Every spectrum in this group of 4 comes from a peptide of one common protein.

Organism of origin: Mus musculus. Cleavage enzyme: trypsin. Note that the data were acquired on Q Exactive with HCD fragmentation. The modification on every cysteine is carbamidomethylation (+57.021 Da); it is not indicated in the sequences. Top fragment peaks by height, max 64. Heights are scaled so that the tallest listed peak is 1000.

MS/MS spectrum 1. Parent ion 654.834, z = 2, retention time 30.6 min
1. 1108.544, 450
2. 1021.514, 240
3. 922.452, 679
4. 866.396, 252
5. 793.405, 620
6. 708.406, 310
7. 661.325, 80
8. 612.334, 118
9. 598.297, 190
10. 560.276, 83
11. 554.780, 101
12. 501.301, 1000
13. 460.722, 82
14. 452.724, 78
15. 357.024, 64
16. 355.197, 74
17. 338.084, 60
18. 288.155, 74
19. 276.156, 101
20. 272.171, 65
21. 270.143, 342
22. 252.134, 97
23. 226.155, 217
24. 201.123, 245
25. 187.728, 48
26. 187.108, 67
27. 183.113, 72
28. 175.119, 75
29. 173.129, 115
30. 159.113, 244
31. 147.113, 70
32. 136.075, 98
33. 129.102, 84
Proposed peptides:
* LSSVEYEPKEK (90%)
Identified fragments:
- y1, 147.113
- y2, 276.156
- y4, 501.301
- y6, 793.405
- y7, 922.452
- y8, 1021.514
- y9, 1108.544
- y9++, 554.780
- y10++, 598.297
- b2, 201.123
- b3, 288.155
- y1-H2O, 129.102
- y5-H2O, 612.334
- y7-H2O++, 452.724
- b2-H2O, 183.113
- b3-H2O, 270.143
- b6-H2O, 661.325
- a2, 173.129
- internal SV-CO, 159.113
- internal SV, 187.108
- internal PK, 226.155
- internal EPK, 355.197
- immonium Y, 136.075

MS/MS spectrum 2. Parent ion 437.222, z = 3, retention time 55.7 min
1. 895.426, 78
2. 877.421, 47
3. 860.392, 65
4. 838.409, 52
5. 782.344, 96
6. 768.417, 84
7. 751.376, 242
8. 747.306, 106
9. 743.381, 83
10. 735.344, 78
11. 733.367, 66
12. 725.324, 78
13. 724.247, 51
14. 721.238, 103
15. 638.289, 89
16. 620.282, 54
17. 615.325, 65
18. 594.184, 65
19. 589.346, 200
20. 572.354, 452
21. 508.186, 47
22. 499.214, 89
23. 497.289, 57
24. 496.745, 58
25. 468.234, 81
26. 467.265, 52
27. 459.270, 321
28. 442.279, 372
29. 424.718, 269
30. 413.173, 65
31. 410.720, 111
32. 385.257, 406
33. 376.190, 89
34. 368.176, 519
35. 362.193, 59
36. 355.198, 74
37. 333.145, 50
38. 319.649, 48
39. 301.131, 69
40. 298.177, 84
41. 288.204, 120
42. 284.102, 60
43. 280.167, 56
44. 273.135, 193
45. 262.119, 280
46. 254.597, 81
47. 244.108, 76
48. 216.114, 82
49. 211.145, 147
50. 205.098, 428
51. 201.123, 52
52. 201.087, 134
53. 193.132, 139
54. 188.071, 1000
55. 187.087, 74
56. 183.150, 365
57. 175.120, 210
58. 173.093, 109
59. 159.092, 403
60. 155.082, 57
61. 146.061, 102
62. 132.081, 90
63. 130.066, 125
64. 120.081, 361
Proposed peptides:
* HKQEDIPISGW (99%)
Identified fragments:
- y1, 205.098
- y2, 262.119
- b5, 638.289
- b5++, 319.649
- b6, 751.376
- b6++, 376.190
- b7++, 424.718
- y1-H2O, 187.087
- y2-H2O, 244.108
- b5-H2O, 620.282
- b6-H2O, 733.367
- internal PIS-H2O, 280.167
- internal PIS, 298.177
- internal PISG, 355.198
- immonium W, 159.092

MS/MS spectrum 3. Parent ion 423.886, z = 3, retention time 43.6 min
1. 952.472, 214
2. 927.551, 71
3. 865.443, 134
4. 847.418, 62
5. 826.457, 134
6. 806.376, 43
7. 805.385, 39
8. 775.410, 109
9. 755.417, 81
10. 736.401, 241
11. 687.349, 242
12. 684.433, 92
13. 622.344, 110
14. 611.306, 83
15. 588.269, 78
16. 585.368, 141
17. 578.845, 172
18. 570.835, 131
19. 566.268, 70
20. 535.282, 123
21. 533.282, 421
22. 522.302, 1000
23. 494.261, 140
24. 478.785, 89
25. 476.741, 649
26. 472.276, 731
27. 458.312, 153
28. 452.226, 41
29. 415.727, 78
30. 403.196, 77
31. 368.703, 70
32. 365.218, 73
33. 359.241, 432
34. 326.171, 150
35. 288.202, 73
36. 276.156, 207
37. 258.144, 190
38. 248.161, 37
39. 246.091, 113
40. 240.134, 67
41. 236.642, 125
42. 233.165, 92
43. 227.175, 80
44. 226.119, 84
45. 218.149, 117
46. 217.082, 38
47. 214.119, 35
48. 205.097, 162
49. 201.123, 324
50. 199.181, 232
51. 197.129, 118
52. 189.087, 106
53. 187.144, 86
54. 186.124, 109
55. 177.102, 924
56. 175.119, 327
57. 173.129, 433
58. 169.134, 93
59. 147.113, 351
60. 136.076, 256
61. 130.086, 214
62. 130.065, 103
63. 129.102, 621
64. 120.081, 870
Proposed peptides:
* GFLSENKEFAK (99%)
Identified fragments:
- y1, 147.113
- y2, 218.149
- y3, 365.218
- y4, 494.261
- y6, 736.401
- y6++, 368.703
- y7, 865.443
- y8, 952.472
- y8++, 476.741
- y9++, 533.282
- b2, 205.097
- y1-H2O, 129.102
- y1-NH3, 130.086
- y2-NH3, 201.123
- a2, 177.102
- immonium F, 120.081

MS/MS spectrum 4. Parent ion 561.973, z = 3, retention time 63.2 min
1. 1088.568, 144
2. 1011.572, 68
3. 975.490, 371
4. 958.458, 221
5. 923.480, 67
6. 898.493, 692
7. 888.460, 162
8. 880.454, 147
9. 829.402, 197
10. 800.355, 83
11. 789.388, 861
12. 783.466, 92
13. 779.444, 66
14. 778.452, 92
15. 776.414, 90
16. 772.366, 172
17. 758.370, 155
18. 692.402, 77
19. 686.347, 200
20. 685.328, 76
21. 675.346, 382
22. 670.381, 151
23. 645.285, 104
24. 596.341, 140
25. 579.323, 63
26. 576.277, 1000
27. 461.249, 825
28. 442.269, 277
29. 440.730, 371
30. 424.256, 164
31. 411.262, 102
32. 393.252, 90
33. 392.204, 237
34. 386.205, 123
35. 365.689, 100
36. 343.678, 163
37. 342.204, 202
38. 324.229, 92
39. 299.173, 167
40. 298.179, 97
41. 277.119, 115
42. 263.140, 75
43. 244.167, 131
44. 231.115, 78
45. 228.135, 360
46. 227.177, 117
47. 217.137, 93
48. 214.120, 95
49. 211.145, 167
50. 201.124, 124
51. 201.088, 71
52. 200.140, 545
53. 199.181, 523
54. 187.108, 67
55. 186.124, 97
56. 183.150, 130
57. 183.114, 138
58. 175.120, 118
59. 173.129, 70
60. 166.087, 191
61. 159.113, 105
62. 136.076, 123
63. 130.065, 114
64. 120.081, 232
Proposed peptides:
* NLASPLLSVNVDGTQR (99%)
Identified fragments:
- y1, 175.120
- y4, 461.249
- y5, 576.277
- y6, 675.346
- y7, 789.388
- y8, 888.460
- y9, 975.490
- y10, 1088.568
- b2, 228.135
- b3, 299.173
- b4, 386.205
- b6, 596.341
- y7-NH3, 772.366
- y9-NH3, 958.458
- b7-NH3, 692.402
- b8-H2O, 778.452
- a2, 200.140
- internal SV-CO, 159.113
- internal LS-CO, 173.129
- internal LS-H2O, 183.114
- internal PL-CO, 183.150
- internal VN-CO, 186.124
- internal SV, 187.108
- internal LL-CO, 199.181
- internal LS, 201.124
- internal PL, 211.145
- internal VN, 214.120
- internal LL, 227.177
- internal SPL, 298.179
- internal PLL, 324.229
- internal SPLL, 411.262

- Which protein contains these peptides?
  Propionyl-CoA carboxylase alpha chain, mitochondrial (Pcca, Q91ZA3).

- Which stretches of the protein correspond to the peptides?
  LSSVEYEPKEK (47-57), GFLSENKEFAK (140-150), HKQEDIPISGW (380-390), NLASPLLSVNVDGTQR (593-608).

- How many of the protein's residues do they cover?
  Sequence coverage is 7% (49 of 724 residues).